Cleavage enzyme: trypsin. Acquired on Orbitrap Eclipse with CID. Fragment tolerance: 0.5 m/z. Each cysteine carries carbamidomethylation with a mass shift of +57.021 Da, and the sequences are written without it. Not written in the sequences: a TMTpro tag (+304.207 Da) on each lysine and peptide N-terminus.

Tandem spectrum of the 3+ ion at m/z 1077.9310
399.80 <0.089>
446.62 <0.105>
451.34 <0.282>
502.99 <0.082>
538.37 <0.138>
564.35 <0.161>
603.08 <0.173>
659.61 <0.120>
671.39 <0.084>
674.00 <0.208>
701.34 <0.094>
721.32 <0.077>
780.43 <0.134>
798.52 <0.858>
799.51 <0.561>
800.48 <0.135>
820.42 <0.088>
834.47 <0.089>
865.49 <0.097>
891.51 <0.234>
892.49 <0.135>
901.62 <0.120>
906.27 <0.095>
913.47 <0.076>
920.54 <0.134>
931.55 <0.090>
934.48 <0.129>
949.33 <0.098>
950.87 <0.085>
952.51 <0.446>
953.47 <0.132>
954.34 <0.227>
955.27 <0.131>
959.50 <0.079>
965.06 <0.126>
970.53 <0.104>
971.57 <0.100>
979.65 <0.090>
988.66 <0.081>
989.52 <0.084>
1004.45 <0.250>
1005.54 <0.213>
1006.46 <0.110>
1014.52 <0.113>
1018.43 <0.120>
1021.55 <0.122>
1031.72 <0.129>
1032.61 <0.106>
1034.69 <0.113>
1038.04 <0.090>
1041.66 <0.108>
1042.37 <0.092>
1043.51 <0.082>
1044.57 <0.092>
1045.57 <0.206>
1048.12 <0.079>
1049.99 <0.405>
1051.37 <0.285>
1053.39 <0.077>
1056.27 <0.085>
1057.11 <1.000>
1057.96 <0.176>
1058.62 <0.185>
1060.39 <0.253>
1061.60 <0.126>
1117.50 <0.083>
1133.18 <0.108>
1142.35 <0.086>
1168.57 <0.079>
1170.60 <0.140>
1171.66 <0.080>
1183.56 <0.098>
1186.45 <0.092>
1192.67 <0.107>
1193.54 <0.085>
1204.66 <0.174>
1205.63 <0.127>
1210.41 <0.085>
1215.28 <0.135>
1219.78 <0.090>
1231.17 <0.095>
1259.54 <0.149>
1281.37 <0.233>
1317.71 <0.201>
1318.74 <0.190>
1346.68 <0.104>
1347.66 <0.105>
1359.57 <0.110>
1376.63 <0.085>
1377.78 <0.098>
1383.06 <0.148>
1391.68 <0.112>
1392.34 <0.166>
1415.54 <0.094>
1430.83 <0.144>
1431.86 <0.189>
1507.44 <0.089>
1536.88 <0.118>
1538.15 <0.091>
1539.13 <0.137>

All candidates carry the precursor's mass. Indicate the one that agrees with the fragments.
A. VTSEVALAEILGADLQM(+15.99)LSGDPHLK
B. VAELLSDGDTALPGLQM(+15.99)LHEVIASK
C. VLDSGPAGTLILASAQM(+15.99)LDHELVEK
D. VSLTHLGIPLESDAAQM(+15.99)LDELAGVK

VTSEVALAEILGADLQM(+15.99)LSGDPHLK, choice A. Count the b and y ions that match: 21 for A, 11 for B, 5 for C and 8 for D.

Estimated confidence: very strong, 99%
Assigned peaks: {"798.52": "y4", "799.51": "y4 isotope", "952.51": "y6-H2O", "451.34": "y1", "891.51": "b6", "1317.71": "y9 or b10", "1204.66": "b9", "564.35": "y2", "1430.83": "b11", "1170.60": "y8", "892.49": "b6 isotope", "953.47": "y6-H2O isotope", "1031.72": "b17^2+", "1205.63": "b9 isotope", "901.62": "y14^2+", "1014.52": "y16^2+", "1391.68": "b24^2+", "970.53": "y6", "701.34": "y3", "820.42": "b5", "721.32": "b4", "913.47": "y5"}